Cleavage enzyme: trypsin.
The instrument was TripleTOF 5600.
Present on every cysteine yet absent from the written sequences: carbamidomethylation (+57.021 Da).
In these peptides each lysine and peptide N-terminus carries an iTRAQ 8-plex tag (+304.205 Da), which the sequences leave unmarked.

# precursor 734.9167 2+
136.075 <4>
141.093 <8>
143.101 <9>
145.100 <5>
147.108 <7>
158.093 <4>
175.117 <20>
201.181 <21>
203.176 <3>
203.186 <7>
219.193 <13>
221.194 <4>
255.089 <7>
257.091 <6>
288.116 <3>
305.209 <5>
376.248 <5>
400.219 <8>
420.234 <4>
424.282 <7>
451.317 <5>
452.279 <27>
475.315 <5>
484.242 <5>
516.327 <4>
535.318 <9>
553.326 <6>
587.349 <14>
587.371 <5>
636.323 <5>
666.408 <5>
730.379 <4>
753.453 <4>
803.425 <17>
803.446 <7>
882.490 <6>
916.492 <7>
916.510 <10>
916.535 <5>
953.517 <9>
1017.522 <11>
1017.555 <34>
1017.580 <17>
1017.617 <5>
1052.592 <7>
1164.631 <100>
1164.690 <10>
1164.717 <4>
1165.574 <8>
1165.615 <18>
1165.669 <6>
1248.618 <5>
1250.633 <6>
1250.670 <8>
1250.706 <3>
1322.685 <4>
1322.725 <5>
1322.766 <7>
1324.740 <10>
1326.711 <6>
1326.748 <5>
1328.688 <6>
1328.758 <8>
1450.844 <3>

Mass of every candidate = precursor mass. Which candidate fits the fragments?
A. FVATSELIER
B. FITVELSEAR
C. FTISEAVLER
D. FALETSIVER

It is C, FTISEAVLER. The b and y ion matches total 5 for A, 5 for B, 13 for C and 5 for D.

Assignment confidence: 0.99
Ion assignments:
y(1)-NH3 158.093
y(1) 175.117
internal SEA 288.116
tag ion 305.209
y(3)-NH3 400.219
a(1) 424.282
b(1) 452.279
b(2)-H2O 535.318
b(2) 553.326
y(5) 587.349
b(3) 666.408
b(4) 753.453
y(7) 803.425
b(5) 882.490
y(8) 916.510
b(6) 953.517
y(9) 1017.555
b(7) 1052.592
b(8) 1165.669